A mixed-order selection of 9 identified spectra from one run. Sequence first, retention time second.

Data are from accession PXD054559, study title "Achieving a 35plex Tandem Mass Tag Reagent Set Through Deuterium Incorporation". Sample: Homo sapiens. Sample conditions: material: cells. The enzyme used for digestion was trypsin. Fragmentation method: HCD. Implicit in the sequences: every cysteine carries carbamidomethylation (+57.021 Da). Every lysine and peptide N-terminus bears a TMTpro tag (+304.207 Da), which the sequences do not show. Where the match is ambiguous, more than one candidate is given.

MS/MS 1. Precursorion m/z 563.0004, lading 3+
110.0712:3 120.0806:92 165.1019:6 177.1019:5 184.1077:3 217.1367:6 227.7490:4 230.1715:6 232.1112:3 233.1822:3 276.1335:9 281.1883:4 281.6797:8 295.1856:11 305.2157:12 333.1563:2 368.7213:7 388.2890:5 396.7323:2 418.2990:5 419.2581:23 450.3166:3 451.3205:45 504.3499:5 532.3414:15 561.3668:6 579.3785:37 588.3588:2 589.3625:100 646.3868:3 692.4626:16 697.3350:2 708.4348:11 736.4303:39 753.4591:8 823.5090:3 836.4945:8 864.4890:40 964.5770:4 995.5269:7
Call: NLGFQMLQK, 99%
Interpreted peaks:
110.0712:3 [unassigned] 120.0806:92 [imm F] 165.1019:6 [unassigned] 177.1019:5 [unassigned] 184.1077:3 [unassigned] 217.1367:6 [unassigned] 227.7490:4 [unassigned] 230.1715:6 [unassigned] 232.1112:3 [unassigned] 233.1822:3 [unassigned] 276.1335:9 [internal-FQ] 281.1883:4 [unassigned] 281.6797:8 [y2-NH3++] 295.1856:11 [unassigned] 305.2157:12 [whole tag] 333.1563:2 [internal-GFQ] 368.7213:7 [unassigned] 388.2890:5 [unassigned] 396.7323:2 [unassigned] 418.2990:5 [unassigned] 419.2581:23 [b1] 450.3166:3 [unassigned] 451.3205:45 [y1] 504.3499:5 [a2] 532.3414:15 [b2] 561.3668:6 [a3] 579.3785:37 [y2] 588.3588:2 [unassigned] 589.3625:100 [b3] 646.3868:3 [unassigned] 692.4626:16 [y3] 697.3350:2 [unassigned] 708.4348:11 [a4] 736.4303:39 [b4] 753.4591:8 [unassigned] 823.5090:3 [y4] 836.4945:8 [a5] 864.4890:40 [b5] 964.5770:4 [unassigned] 995.5269:7 [b6]
RT: 68.5 min

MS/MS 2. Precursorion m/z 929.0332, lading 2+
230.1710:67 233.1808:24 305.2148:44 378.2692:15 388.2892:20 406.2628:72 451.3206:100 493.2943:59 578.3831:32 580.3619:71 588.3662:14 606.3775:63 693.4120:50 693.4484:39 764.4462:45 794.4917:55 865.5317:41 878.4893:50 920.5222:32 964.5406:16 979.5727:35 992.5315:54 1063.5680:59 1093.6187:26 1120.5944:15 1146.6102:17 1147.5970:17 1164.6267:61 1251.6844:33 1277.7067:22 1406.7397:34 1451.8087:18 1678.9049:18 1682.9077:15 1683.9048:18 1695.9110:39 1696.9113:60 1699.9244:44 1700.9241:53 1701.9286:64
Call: TSLSANNATLEK, 99%
Interpreted peaks:
230.1710:67 [unassigned] 233.1808:24 [unassigned] 305.2148:44 [whole tag] 378.2692:15 [a1] 388.2892:20 [unassigned] 406.2628:72 [b1] 451.3206:100 [y1] 493.2943:59 [b2] 578.3831:32 [a3] 580.3619:71 [y2] 588.3662:14 [b3-H2O] 606.3775:63 [b3] 693.4120:50 [b4] 693.4484:39 [y3] 764.4462:45 [b5] 794.4917:55 [y4] 865.5317:41 [y5] 878.4893:50 [b6] 920.5222:32 [parent-NH3++] 964.5406:16 [a7] 979.5727:35 [y6] 992.5315:54 [b7] 1063.5680:59 [b8] 1093.6187:26 [y7] 1120.5944:15 [unassigned] 1146.6102:17 [b9-H2O] 1147.5970:17 [b9-NH3] 1164.6267:61 [b9] 1251.6844:33 [y9] 1277.7067:22 [b10] 1406.7397:34 [b11] 1451.8087:18 [y11] 1678.9049:18 [unassigned] 1682.9077:15 [unassigned] 1683.9048:18 [unassigned] 1695.9110:39 [unassigned] 1696.9113:60 [unassigned] 1699.9244:44 [unassigned] 1700.9241:53 [unassigned] 1701.9286:64 [unassigned]
RT: 36.4 min

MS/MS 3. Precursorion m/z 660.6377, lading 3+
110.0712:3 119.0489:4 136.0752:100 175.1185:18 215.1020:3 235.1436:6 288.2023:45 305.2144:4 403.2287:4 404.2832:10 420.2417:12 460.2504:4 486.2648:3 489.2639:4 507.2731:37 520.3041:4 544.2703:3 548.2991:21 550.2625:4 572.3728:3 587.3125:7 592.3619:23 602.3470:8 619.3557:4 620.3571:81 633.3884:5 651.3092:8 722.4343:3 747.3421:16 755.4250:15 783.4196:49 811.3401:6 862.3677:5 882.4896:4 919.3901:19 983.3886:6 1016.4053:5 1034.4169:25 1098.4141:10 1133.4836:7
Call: DSLYVDGDCTM(ox)DIR, 99%
Interpreted peaks:
110.0712:3 [unassigned] 119.0489:4 [unassigned] 136.0752:100 [imm Y] 175.1185:18 [y1] 215.1020:3 [internal-VD] 235.1436:6 [unassigned] 288.2023:45 [y2] 305.2144:4 [whole tag] 403.2287:4 [y3] 404.2832:10 [unassigned] 420.2417:12 [b1] 460.2504:4 [unassigned] 486.2648:3 [y4-CH4SO] 489.2639:4 [b2-H2O] 507.2731:37 [b2] 520.3041:4 [unassigned] 544.2703:3 [unassigned] 548.2991:21 [unassigned] 550.2625:4 [y4] 572.3728:3 [unassigned] 587.3125:7 [y5-CH4SO] 592.3619:23 [a3] 602.3470:8 [b3-H2O] 619.3557:4 [unassigned] 620.3571:81 [b3] 633.3884:5 [unassigned] 651.3092:8 [y5] 722.4343:3 [unassigned] 747.3421:16 [y6-CH4SO] 755.4250:15 [a4] 783.4196:49 [b4] 811.3401:6 [y6] 862.3677:5 [y7-CH4SO] 882.4896:4 [b5] 919.3901:19 [y8-CH4SO] 983.3886:6 [y8] 1016.4053:5 [unassigned] 1034.4169:25 [y9-CH4SO] 1098.4141:10 [y9] 1133.4836:7 [y10-CH4SO]
RT: 37.4 min

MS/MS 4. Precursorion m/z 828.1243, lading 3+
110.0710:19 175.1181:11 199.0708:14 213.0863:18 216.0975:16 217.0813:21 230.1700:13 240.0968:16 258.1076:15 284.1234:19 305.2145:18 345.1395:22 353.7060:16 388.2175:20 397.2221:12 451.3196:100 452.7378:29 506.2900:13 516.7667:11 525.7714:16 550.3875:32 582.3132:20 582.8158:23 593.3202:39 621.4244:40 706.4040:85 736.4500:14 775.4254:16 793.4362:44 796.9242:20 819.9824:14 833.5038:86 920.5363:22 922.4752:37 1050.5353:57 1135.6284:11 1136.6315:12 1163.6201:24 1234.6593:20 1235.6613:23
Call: SNSLSEQLAINTSPDAVK, 99%
Interpreted peaks:
110.0710:19 [unassigned] 175.1181:11 [unassigned] 199.0708:14 [internal-SE-H2O] 213.0863:18 [internal-PD] 216.0975:16 [internal-NT] 217.0813:21 [internal-SE] 230.1700:13 [unassigned] 240.0968:16 [internal-EQ-H2O] 258.1076:15 [internal-EQ] 284.1234:19 [internal-PDA] 305.2145:18 [whole tag] 345.1395:22 [internal-SEQ] 353.7060:16 [unassigned] 388.2175:20 [unassigned] 397.2221:12 [unassigned] 451.3196:100 [y1] 452.7378:29 [unassigned] 506.2900:13 [b2] 516.7667:11 [unassigned] 525.7714:16 [unassigned] 550.3875:32 [y2] 582.3132:20 [unassigned] 582.8158:23 [unassigned] 593.3202:39 [b3] 621.4244:40 [y3] 706.4040:85 [b4] 736.4500:14 [y4] 775.4254:16 [b5-H2O] 793.4362:44 [b5] 796.9242:20 [unassigned] 819.9824:14 [unassigned] 833.5038:86 [y5] 920.5363:22 [y6] 922.4752:37 [b6] 1050.5353:57 [b7] 1135.6284:11 [y8] 1136.6315:12 [y8 iso1] 1163.6201:24 [b8] 1234.6593:20 [b9] 1235.6613:23 [b9 iso1]
RT: 59.4 min

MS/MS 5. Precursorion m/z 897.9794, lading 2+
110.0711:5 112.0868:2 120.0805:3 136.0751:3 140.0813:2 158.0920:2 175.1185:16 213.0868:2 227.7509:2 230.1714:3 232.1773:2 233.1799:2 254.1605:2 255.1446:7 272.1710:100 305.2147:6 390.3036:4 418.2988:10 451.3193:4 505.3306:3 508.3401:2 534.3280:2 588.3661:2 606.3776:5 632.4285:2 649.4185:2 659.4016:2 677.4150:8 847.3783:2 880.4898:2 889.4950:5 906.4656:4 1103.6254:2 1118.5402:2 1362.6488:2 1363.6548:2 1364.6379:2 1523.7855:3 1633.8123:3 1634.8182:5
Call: LSTAPDLTAFSDPR, 99%
Interpreted peaks:
110.0711:5 [unassigned] 112.0868:2 [imm R-NH3] 120.0805:3 [imm F] 136.0751:3 [unassigned] 140.0813:2 [unassigned] 158.0920:2 [y1-NH3] 175.1185:16 [y1] 213.0868:2 [internal-PD] 227.7509:2 [unassigned] 230.1714:3 [unassigned] 232.1773:2 [unassigned] 233.1799:2 [unassigned] 254.1605:2 [y2-H2O] 255.1446:7 [y2-NH3] 272.1710:100 [y2] 305.2147:6 [whole tag] 390.3036:4 [a1] 418.2988:10 [b1] 451.3193:4 [unassigned] 505.3306:3 [b2] 508.3401:2 [unassigned] 534.3280:2 [unassigned] 588.3661:2 [b3-H2O] 606.3776:5 [b3] 632.4285:2 [unassigned] 649.4185:2 [a4] 659.4016:2 [b4-H2O] 677.4150:8 [b4] 847.3783:2 [unassigned] 880.4898:2 [unassigned] 889.4950:5 [b6] 906.4656:4 [y8] 1103.6254:2 [b8] 1118.5402:2 [y10] 1362.6488:2 [unassigned] 1363.6548:2 [unassigned] 1364.6379:2 [unassigned] 1523.7855:3 [b12] 1633.8123:3 [unassigned] 1634.8182:5 [unassigned]
RT: 64.1 min

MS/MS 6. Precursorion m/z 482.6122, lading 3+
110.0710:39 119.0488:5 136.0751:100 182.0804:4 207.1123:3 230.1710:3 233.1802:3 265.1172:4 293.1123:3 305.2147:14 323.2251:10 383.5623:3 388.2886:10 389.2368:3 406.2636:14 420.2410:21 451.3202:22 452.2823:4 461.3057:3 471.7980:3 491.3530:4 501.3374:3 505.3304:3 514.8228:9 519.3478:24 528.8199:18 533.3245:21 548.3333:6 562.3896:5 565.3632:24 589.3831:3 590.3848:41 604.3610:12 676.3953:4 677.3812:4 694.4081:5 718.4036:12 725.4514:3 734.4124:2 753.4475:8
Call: DIANYNK, 99%
Interpreted peaks:
110.0710:39 [unassigned] 119.0488:5 [unassigned] 136.0751:100 [imm Y] 182.0804:4 [unassigned] 207.1123:3 [unassigned] 230.1710:3 [unassigned] 233.1802:3 [unassigned] 265.1172:4 [unassigned] 293.1123:3 [unassigned] 305.2147:14 [whole tag] 323.2251:10 [unassigned] 383.5623:3 [unassigned] 388.2886:10 [unassigned] 389.2368:3 [unassigned] 406.2636:14 [unassigned] 420.2410:21 [b1] 451.3202:22 [y1] 452.2823:4 [unassigned] 461.3057:3 [unassigned] 471.7980:3 [unassigned] 491.3530:4 [unassigned] 501.3374:3 [unassigned] 505.3304:3 [a2] 514.8228:9 [unassigned] 519.3478:24 [unassigned] 528.8199:18 [unassigned] 533.3245:21 [b2] 548.3333:6 [y2-NH3] 562.3896:5 [unassigned] 565.3632:24 [y2] 589.3831:3 [unassigned] 590.3848:41 [unassigned] 604.3610:12 [b3] 676.3953:4 [unassigned] 677.3812:4 [unassigned] 694.4081:5 [unassigned] 718.4036:12 [b4] 725.4514:3 [unassigned] 734.4124:2 [unassigned] 753.4475:8 [unassigned]
RT: 27.2 min

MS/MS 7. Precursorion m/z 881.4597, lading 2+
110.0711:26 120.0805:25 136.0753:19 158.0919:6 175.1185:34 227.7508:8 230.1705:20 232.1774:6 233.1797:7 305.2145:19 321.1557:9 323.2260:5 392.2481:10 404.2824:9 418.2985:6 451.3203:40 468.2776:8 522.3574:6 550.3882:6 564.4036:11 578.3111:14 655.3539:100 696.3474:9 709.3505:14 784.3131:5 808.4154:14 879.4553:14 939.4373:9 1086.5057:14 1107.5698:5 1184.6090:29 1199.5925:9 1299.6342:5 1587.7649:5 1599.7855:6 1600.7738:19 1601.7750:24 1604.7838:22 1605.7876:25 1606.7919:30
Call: SADMVALDGFIYR, 99%
Interpreted peaks:
110.0711:26 [unassigned] 120.0805:25 [imm F] 136.0753:19 [imm Y] 158.0919:6 [y1-NH3] 175.1185:34 [y1] 227.7508:8 [unassigned] 230.1705:20 [unassigned] 232.1774:6 [unassigned] 233.1797:7 [unassigned] 305.2145:19 [whole tag] 321.1557:9 [y2-NH3] 323.2260:5 [unassigned] 392.2481:10 [b1] 404.2824:9 [unassigned] 418.2985:6 [unassigned] 451.3203:40 [unassigned] 468.2776:8 [unassigned] 522.3574:6 [unassigned] 550.3882:6 [unassigned] 564.4036:11 [unassigned] 578.3111:14 [b3] 655.3539:100 [y5] 696.3474:9 [unassigned] 709.3505:14 [b4] 784.3131:5 [unassigned] 808.4154:14 [b5] 879.4553:14 [b6] 939.4373:9 [unassigned] 1086.5057:14 [unassigned] 1107.5698:5 [b8] 1184.6090:29 [y10] 1199.5925:9 [unassigned] 1299.6342:5 [y11] 1587.7649:5 [unassigned] 1599.7855:6 [unassigned] 1600.7738:19 [unassigned] 1601.7750:24 [unassigned] 1604.7838:22 [unassigned] 1605.7876:25 [unassigned] 1606.7919:30 [unassigned]
RT: 82.1 min

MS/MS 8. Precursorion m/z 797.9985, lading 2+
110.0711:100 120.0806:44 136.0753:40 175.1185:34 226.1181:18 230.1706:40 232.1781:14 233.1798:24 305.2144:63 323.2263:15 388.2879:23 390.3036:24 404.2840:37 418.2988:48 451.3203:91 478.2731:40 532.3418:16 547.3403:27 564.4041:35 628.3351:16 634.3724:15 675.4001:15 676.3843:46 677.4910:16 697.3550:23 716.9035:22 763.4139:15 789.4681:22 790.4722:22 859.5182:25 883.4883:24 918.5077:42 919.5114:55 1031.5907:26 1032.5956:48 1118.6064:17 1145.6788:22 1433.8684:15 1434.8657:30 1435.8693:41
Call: LEEIEIIK, 99%
Interpreted peaks:
110.0711:100 [unassigned] 120.0806:44 [unassigned] 136.0753:40 [unassigned] 175.1185:34 [unassigned] 226.1181:18 [unassigned] 230.1706:40 [unassigned] 232.1781:14 [unassigned] 233.1798:24 [unassigned] 305.2144:63 [whole tag] 323.2263:15 [unassigned] 388.2879:23 [unassigned] 390.3036:24 [a1] 404.2840:37 [unassigned] 418.2988:48 [b1] 451.3203:91 [y1] 478.2731:40 [unassigned] 532.3418:16 [unassigned] 547.3403:27 [b2] 564.4041:35 [y2] 628.3351:16 [unassigned] 634.3724:15 [unassigned] 675.4001:15 [unassigned] 676.3843:46 [b3] 677.4910:16 [y3] 697.3550:23 [unassigned] 716.9035:22 [unassigned] 763.4139:15 [unassigned] 789.4681:22 [b4] 790.4722:22 [b4 iso1] 859.5182:25 [unassigned] 883.4883:24 [unassigned] 918.5077:42 [b5] 919.5114:55 [unassigned] 1031.5907:26 [b6] 1032.5956:48 [unassigned] 1118.6064:17 [unassigned] 1145.6788:22 [unassigned] 1433.8684:15 [unassigned] 1434.8657:30 [unassigned] 1435.8693:41 [unassigned]
RT: 72.7 min

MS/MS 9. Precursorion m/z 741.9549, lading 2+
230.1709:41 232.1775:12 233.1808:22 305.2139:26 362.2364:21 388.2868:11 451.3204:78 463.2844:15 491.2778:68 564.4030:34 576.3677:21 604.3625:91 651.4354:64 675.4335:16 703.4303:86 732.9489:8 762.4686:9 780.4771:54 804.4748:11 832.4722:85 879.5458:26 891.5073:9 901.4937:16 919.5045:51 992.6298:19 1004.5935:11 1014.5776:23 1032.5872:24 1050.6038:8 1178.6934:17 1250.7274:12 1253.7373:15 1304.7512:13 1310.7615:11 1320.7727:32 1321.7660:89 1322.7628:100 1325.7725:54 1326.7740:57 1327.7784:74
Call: GELVESLK, 99%
Interpreted peaks:
230.1709:41 [unassigned] 232.1775:12 [unassigned] 233.1808:22 [unassigned] 305.2139:26 [whole tag] 362.2364:21 [b1] 388.2868:11 [unassigned] 451.3204:78 [y1] 463.2844:15 [a2] 491.2778:68 [b2] 564.4030:34 [y2] 576.3677:21 [a3] 604.3625:91 [b3] 651.4354:64 [y3] 675.4335:16 [a4] 703.4303:86 [b4] 732.9489:8 [parent-H2O++] 762.4686:9 [y4-H2O] 780.4771:54 [y4] 804.4748:11 [a5] 832.4722:85 [b5] 879.5458:26 [y5] 891.5073:9 [a6] 901.4937:16 [b6-H2O] 919.5045:51 [b6] 992.6298:19 [y6] 1004.5935:11 [a7] 1014.5776:23 [b7-H2O] 1032.5872:24 [b7] 1050.6038:8 [unassigned] 1178.6934:17 [unassigned] 1250.7274:12 [unassigned] 1253.7373:15 [unassigned] 1304.7512:13 [unassigned] 1310.7615:11 [unassigned] 1320.7727:32 [unassigned] 1321.7660:89 [unassigned] 1322.7628:100 [unassigned] 1325.7725:54 [unassigned] 1326.7740:57 [unassigned] 1327.7784:74 [unassigned]
RT: 52.5 min